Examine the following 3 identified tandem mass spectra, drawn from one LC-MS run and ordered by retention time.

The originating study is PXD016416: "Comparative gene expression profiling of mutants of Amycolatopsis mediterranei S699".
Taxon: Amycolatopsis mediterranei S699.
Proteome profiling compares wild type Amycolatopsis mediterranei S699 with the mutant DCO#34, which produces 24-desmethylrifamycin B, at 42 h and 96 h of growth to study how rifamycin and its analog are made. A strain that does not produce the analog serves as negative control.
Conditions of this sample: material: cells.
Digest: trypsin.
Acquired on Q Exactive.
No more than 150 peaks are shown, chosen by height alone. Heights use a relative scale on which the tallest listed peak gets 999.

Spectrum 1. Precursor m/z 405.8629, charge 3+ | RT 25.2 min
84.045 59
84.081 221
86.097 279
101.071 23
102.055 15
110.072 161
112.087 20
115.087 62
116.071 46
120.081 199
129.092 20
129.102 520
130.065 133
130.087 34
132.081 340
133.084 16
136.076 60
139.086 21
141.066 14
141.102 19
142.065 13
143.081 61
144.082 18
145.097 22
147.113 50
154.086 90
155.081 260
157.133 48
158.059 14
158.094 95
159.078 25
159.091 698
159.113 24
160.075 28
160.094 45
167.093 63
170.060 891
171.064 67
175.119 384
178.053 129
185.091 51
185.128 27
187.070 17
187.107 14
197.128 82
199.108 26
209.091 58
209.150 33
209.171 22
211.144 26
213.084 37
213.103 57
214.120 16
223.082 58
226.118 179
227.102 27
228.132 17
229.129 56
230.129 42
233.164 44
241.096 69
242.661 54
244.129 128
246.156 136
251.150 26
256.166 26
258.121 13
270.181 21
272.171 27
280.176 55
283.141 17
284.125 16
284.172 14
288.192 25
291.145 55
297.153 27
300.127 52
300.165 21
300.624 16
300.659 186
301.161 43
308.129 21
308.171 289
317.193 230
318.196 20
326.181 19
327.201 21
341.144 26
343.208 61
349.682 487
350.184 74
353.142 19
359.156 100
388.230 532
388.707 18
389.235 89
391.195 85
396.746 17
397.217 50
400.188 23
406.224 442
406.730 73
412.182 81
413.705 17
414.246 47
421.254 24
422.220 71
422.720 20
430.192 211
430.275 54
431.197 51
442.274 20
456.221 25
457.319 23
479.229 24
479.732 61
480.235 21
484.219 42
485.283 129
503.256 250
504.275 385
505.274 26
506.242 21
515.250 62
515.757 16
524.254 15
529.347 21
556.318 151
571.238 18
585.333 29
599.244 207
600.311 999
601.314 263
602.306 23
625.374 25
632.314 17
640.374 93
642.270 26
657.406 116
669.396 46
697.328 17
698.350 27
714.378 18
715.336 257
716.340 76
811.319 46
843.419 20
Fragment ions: y1 +R = 175.119, y2 +A = 246.156, y3 +A = 317.193, y4 +A = 388.230, y5 +D = 503.256, y6 +P = 600.311, y6 2+ = 300.659, y7 +D = 715.336, y8 2+ +K = 422.220, y9 2+ +D = 479.732, y10 2+ +A = 515.250, b2 +WA = 258.121, y1-NH3 = 158.094, y2-NH3 = 229.129, y3-NH3 = 300.165, y7-H2O = 697.328, y8-NH3 2+ = 413.705, y10-H2O 2+ = 506.242, b4-NH3 = 484.219, b5-NH3 = 599.244, b5-NH3 2+ = 300.127, b7-NH3 = 811.319, a2 = 230.129, prec-NH3 3+ = 400.188, internal AAA = 214.120, internal PDA = 284.125, internal DKD = 359.156, internal ADKD = 430.192, imm(K-NH3) = 84.081, imm(R-NH3) = 112.087, imm(W) = 159.091, imm(W) isotope = 160.094, y6 2+ isotope = 301.161, y3 isotope = 318.196, y4 isotope = 389.235, y8 2+ isotope = 422.720, internal ADKD isotope = 431.197, y9 2+ isotope = 480.235, y6 isotope = 601.314, y7 isotope = 716.340
Peptide call: WADKDPDAAAR
Confidence: secure, 99%
Calculated monoisotopic mass: 1214.5680 Da | Share of listed intensity explained: 41% | Cleavages seen: 10 of 10 | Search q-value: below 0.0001 | Protein match: Ribonuclease D (RAM_13420, A0A9R0U7Z0) | Location: 323-333 | Neutral mass: 1214.567 Da

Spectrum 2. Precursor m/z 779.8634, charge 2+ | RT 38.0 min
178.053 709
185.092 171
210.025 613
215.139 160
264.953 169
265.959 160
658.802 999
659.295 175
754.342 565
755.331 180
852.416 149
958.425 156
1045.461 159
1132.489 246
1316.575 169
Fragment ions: y8 = 754.342, y10 +GF = 958.425, y11 +S = 1045.461, y12 +S = 1132.489, y14 +PS = 1316.575, a2 = 215.139, internal PS = 185.092
Peptide call: LEPSSSGFGSFGSGSR
Confidence: probable, 90%
Calculated monoisotopic mass: 1557.7059 Da | Share of listed intensity explained: 34% | Cleavages seen: 5 of 15 | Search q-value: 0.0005 | Protein match: ATP-dependent DNA helicase (RAM_04075, A0A9R0NRL6) | Location: 701-716 | Neutral mass: 1557.712 Da

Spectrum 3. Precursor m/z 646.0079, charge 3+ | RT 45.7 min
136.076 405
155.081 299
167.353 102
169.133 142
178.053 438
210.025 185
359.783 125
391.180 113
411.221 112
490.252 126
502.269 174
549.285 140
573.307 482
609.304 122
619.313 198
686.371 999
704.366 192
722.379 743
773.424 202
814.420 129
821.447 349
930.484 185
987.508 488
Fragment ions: y3 +DEK = 391.180, y4 +V = 490.252, y6 +PV = 686.371, y8 +PF = 930.484, y9 +G = 987.508, b6 = 609.304, b7 +L = 722.379, b8 +V = 821.447, b8 2+ = 411.221, b15 2+ = 773.424, y10-H2O 2+ = 549.285, b7-H2O = 704.366, internal GP = 155.081
Peptide call: LGHVDSLVQGPFPVVDEK
Confidence: probable, 90%
Calculated monoisotopic mass: 1935.0102 Da | Share of listed intensity explained: 63% | Cleavages seen: 8 of 17 | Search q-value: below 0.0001 | Protein match: Leucine--tRNA ligase (leuS, A0A9R0P7W3) | Location: 863-880 | Neutral mass: 1935.002 Da